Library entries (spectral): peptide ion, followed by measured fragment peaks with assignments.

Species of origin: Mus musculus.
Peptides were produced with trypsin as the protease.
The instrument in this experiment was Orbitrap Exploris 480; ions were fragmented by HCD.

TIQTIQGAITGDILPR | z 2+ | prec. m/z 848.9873
110.0713	14	?
120.0806	17	?
129.1019	16	?
130.0864	5	?
136.0756	32	?
147.1127	9	?
175.1196	16	y1
183.1122	6	?
183.1482	6	internal LP-CO
185.0924	7	?
185.1648	19	?
187.1439	44	a2
201.1233	10	internal DI-CO
211.1439	6	internal LP
212.1028	36	internal QT-H2O
213.0864	8	?
213.1595	15	?
215.1387	21	b2
229.1193	6	internal DI
230.1142	16	internal QT
233.1291	10	?
242.1504	9	internal IQ
246.1250	6	?
254.1494	11	?
255.1466	5	y2-NH3
261.1241	11	?
272.1709	27	y2
325.1876	19	b3-H2O
343.1981	25	b3
385.2561	10	y3
426.2362	37	b4-H2O
444.2456	21	b4
453.2473	7	?
471.2979	16	?
472.2953	9	?
498.3390	33	y4
521.3112	7	?
539.3201	14	b5-H2O
571.3257	8	?
615.3104	15	?
670.3897	15	y6
732.9139	10	y14-H2O++
752.3679	11	?
771.4373	34	y7
803.4237	6	?
884.5252	26	y8
889.4338	12	?
955.5599	17	y9
974.4385	7	?
980.4805	7	?
981.4863	11	?
1012.5784	88	y10
1035.5602	9	?
1045.5251	9	?
1094.5669	5	?
1122.6306	10	y11-H2O
1123.6116	27	y11-NH3
1126.5302	6	?
1140.6373	100	y11
1144.5951	6	?
1154.5818	6	?
1253.7230	28	y12
1354.7588	39	y13
1482.8192	7	y14
Confidence in the match: probable

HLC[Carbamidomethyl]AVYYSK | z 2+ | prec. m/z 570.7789
110.0712	100	imm(H)
129.1021	42	y1-H2O
130.0861	25	y1-NH3
136.0755	71	imm(Y)
138.0660	6	?
143.0811	3	?
147.1127	31	y1
171.0765	3	?
175.1189	6	?
178.1336	9	?
188.1026	5	?
206.1285	3	?
216.0979	6	?
216.1342	11	y2-H2O
223.1550	54	a2
226.1188	3	?
232.0750	8	internal C[Carbamidomethyl]A
234.1449	37	y2
251.1500	44	b2
274.1218	3	internal LC[Carbamidomethyl]
299.1387	5	?
302.1608	13	?
303.1498	3	?
326.1712	5	?
331.1430	25	internal C[Carbamidomethyl]AV
333.1790	4	?
334.1754	4	internal AVY
345.1593	9	internal LC[Carbamidomethyl]A
393.1694	4	b3-H2O
397.2072	18	y3
411.1817	7	b3
444.2274	5	internal LC[Carbamidomethyl]AV
454.2225	3	a4
466.2103	4	?
482.2163	19	b4
494.2067	9	internal C[Carbamidomethyl]AVY
514.7907	5	?
519.7809	6	?
545.2578	3	?
553.2908	11	a5
560.2708	17	y4
563.2978	5	?
581.2857	36	b5
603.3087	7	?
659.3400	5	y5
672.3677	12	?
701.3536	6	?
716.3542	8	a6
730.3748	5	y6
744.3486	25	b6
785.4516	6	?
810.4468	6	?
814.4384	12	?
879.4235	3	?
885.4473	3	?
890.4067	18	y7
900.4766	10	?
907.4104	4	b7
927.5240	12	?
968.5149	4	?
996.5050	5	?
1003.4913	9	y8
1013.5026	3	?
1014.5356	3	?
Confidence in the match: confident